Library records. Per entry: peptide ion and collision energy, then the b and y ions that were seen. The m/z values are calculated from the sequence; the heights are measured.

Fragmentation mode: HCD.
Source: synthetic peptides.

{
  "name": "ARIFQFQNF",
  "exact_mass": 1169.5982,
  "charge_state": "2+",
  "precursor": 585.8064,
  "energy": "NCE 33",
  "ions": [[166.086, 26, "y1"], [228.146, 10, "b2"], [280.129, 22, "y2"], [308.682, 11, "b5^2"], [341.230, 8, "b3"], [382.216, 6, "b6^2"], [408.188, 2, "y3"], [446.245, 2, "b7^2"], [488.298, 31, "b4"], [503.267, 1, "b8^2"], [616.357, 100, "b5"], [763.425, 46, "b6"], [891.484, 59, "b7"], [1005.526, 19, "b8"]]
}

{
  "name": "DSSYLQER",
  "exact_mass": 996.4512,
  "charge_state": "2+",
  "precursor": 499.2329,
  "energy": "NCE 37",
  "ions": [[175.119, 29, "y1"], [203.066, 14, "b2"], [273.156, 1, "y4^2"], [290.098, 3, "b3"], [304.162, 14, "y2"], [432.220, 52, "y3"], [545.304, 100, "y4"], [708.367, 53, "y5"], [795.400, 55, "y6"], [882.432, 2, "y7"]]
}

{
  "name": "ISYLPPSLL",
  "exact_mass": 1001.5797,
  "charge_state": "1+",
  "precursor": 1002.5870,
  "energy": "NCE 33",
  "ions": [[201.123, 4, "b2"], [245.186, 2, "y2"], [364.187, 4, "b3"], [429.271, 12, "y4"], [526.324, 100, "y5"], [639.408, 1, "y6"], [758.408, 1, "b7"]]
}

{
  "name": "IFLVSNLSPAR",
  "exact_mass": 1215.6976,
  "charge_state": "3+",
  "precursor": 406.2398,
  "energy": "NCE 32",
  "ions": [[172.108, 7, "y3^2"], [175.119, 40, "y1"], [261.160, 83, "b2"], [343.209, 24, "y3"], [430.241, 18, "y4"], [543.325, 15, "y5"], [657.368, 22, "y6"], [744.400, 100, "y7"], [843.468, 26, "y8"]]
}

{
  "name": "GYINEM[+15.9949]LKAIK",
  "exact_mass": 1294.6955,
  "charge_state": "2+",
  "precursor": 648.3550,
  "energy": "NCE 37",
  "ions": [[147.113, 78, "y1"], [221.092, 100, "b2"], [260.197, 27, "y2"], [331.234, 43, "y3"], [334.176, 12, "b3"], [360.228, 1, "y6^2"], [424.749, 2, "y7^2"], [448.219, 3, "b4"], [459.329, 36, "y4"], [481.771, 14, "y8^2"], [538.313, 6, "y9^2"], [572.413, 21, "y5"], [577.262, 4, "b5"], [619.844, 1, "y10^2"], [719.448, 13, "y6"], [724.297, 2, "b6"], [848.491, 19, "y7"], [962.534, 37, "y8"], [1036.513, 7, "b9"], [1075.618, 8, "y9"], [1149.597, 2, "b10"]]
}

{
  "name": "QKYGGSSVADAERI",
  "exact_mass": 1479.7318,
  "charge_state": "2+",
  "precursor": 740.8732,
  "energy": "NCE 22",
  "ions": [[257.161, 16, "b2"], [288.203, 10, "y2"], [420.224, 33, "b3"], [488.283, 41, "y4"], [603.310, 15, "y5"], [674.347, 20, "y6"], [675.326, 23, "b13^2"], [676.844, 29, "y13^2"], [860.447, 13, "y8"], [947.479, 14, "y9"], [993.464, 22, "b10"], [1004.501, 20, "y10"], [1061.522, 56, "y11"], [1224.585, 100, "y12"]]
}

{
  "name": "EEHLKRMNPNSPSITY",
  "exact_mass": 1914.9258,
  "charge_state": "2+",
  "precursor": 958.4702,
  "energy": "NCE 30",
  "ions": [[182.081, 7, "y1"], [259.092, 1, "b2"], [283.129, 29, "y2"], [396.151, 69, "b3"], [396.213, 4, "y3"], [509.235, 27, "b4"], [519.761, 3, "b8^2"], [568.287, 7, "b9^2"], [580.298, 79, "y5"], [625.309, 9, "b10^2"], [637.330, 9, "b5"], [667.330, 16, "y6"], [668.825, 42, "b11^2"], [717.351, 19, "b12^2"], [760.867, 85, "b13^2"], [793.432, 15, "b6"], [817.409, 100, "b14^2"], [829.428, 36, "y14^2"], [867.933, 71, "b15^2"], [878.425, 39, "y8"], [893.949, 15, "y15^2"], [924.472, 16, "b7"], [992.468, 5, "y9"], [1038.515, 85, "b8"], [1135.568, 6, "b9"], [1249.611, 26, "b10"], [1279.610, 17, "y11"], [1336.643, 39, "b11"], [1407.705, 22, "y12"], [1520.789, 15, "y13"], [1633.812, 4, "b14"], [1657.848, 2, "y14"]]
}

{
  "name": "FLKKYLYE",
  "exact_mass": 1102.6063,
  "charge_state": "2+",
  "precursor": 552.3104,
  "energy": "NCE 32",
  "ions": [[148.060, 60, "y1"], [261.160, 38, "b2"], [311.124, 100, "y2"], [389.255, 4, "b3"], [397.252, 4, "b6^2"], [422.234, 22, "y6^2"], [424.208, 5, "y3"], [478.776, 68, "y7^2"], [517.350, 8, "b4"], [587.271, 5, "y4"], [680.413, 21, "b5"], [715.366, 32, "y5"], [793.497, 30, "b6"], [843.461, 89, "y6"], [956.560, 24, "b7"]]
}

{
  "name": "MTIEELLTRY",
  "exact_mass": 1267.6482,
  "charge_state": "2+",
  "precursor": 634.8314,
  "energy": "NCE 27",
  "ions": [[182.081, 5, "y1"], [233.095, 46, "b2"], [338.182, 11, "y2"], [346.180, 6, "b3"], [439.230, 31, "y3"], [475.222, 12, "b4"], [518.787, 10, "y8^2"], [544.294, 14, "b9^2"], [552.314, 41, "y4"], [569.311, 2, "y9^2"], [604.265, 9, "b5"], [665.398, 39, "y5"], [717.349, 6, "b6"], [794.441, 62, "y6"], [830.433, 3, "b7"], [923.483, 100, "y7"], [931.480, 1, "b8"], [1036.567, 69, "y8"], [1087.582, 5, "b9"], [1137.615, 25, "y9"]]
}

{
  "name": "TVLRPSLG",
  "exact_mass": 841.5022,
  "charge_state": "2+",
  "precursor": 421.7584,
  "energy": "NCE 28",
  "ions": [[189.123, 2, "y2"], [201.123, 15, "b2"], [321.700, 2, "y6^2"], [373.208, 4, "y4"], [470.309, 3, "b4"], [529.309, 7, "y5"], [567.361, 2, "b5"], [642.393, 100, "y6"], [654.393, 11, "b6"], [741.462, 6, "y7"], [767.477, 1, "b7"]]
}

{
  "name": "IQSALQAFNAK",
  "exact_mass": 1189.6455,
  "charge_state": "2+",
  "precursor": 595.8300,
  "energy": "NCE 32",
  "ions": [[147.113, 4, "y1"], [218.150, 5, "y2"], [242.150, 42, "b2"], [329.182, 7, "b3"], [332.193, 15, "y3"], [400.219, 8, "b4"], [479.261, 17, "y4"], [539.288, 1, "y10^2"], [550.298, 25, "y5"], [678.357, 19, "y6"], [791.441, 20, "y7"], [862.478, 18, "y8"], [949.510, 100, "y9"], [1077.569, 5, "y10"]]
}

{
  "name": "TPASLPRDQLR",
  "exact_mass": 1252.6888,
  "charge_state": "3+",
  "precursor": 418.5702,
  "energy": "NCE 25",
  "ions": [[175.119, 3, "y1"], [199.108, 5, "b2"], [270.145, 1, "b3"], [392.725, 5, "y6^2"], [416.262, 3, "y3"], [449.267, 4, "y7^2"], [492.783, 38, "y8^2"], [528.301, 100, "y9^2"], [576.828, 56, "y10^2"]]
}

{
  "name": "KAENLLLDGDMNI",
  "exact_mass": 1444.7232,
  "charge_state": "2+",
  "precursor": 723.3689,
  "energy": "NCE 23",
  "ions": [[132.102, 18, "y1"], [200.139, 11, "b2"], [246.145, 88, "y2"], [329.182, 6, "b3"], [377.185, 13, "y3"], [443.225, 6, "b4"], [535.280, 32, "b10^2"], [549.234, 12, "y5"], [556.309, 44, "b5"], [600.800, 15, "b11^2"], [657.822, 60, "b12^2"], [664.261, 30, "y6"], [669.393, 82, "b6"], [777.345, 37, "y7"], [782.477, 100, "b7"], [890.429, 20, "y8"], [897.504, 44, "b8"], [1069.552, 65, "b10"], [1200.593, 79, "b11"], [1314.636, 25, "b12"]]
}

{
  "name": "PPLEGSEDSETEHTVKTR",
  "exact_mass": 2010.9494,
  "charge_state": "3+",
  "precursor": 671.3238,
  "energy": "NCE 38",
  "ions": [[175.119, 34, "y1"], [195.113, 9, "b2"], [276.167, 22, "y2"], [302.692, 1, "y5^2"], [308.197, 11, "b3"], [371.222, 29, "y6^2"], [404.262, 38, "y3"], [437.239, 17, "b4"], [486.267, 7, "y8^2"], [494.261, 3, "b5"], [503.330, 48, "y4"], [550.788, 5, "y9^2"], [581.293, 7, "b6"], [594.304, 22, "y10^2"], [604.378, 100, "y5"], [651.818, 10, "y11^2"], [704.797, 2, "b13^2"], [710.336, 12, "b7"], [716.339, 6, "y12^2"], [741.437, 70, "y6"], [755.321, 2, "b14^2"], [759.855, 9, "y13^2"], [788.366, 30, "y14^2"], [825.362, 35, "b8"], [852.887, 33, "y15^2"], [870.479, 29, "y7"], [909.429, 21, "y16^2"], [912.395, 10, "b9"], [957.956, 11, "y17^2"], [971.527, 35, "y8"], [1041.437, 14, "b10"], [1100.569, 7, "y9"], [1142.485, 5, "b11"], [1187.601, 19, "y10"], [1271.527, 8, "b12"], [1302.628, 11, "y11"], [1431.671, 4, "y12"], [1518.703, 2, "y13"], [1575.724, 2, "y14"]]
}